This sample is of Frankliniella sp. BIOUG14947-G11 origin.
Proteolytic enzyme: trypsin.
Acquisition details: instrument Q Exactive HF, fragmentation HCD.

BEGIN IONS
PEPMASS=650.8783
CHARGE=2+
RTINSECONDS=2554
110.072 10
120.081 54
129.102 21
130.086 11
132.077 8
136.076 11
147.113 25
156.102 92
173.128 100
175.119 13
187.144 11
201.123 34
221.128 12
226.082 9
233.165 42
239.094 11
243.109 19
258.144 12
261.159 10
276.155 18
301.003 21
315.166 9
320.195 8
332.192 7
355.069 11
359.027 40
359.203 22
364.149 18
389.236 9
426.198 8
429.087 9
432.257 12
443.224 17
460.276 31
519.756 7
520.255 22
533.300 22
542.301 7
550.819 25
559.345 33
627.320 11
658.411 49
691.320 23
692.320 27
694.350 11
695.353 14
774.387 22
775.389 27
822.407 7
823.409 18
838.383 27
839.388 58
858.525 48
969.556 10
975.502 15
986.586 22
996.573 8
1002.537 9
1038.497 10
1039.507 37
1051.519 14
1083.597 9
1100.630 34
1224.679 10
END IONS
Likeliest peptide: SLNQK(+72.02)VVALEK
Confidence: 90%
Calculated monoisotopic mass: 1299.7398 Da; Bond coverage: 9 of 10; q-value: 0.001; Residues whose order the peaks leave open: S1-L2
Ion assignments: 129.102 y1-H2O, 130.086 y1-NH3, 147.113 y1, 173.128 a2, 201.123 b2, 258.144 y2-H2O, 276.155 y2, 315.166 b3, 389.236 y3, 426.198 b4-NH3, 443.224 b4, 460.276 y4, 542.301 y9-NH3++, 550.819 y9++, 559.345 y5, 658.411 y6, 858.525 y7, 969.556 y8-NH3, 986.586 y8, 1083.597 y9-NH3, 1100.630 y9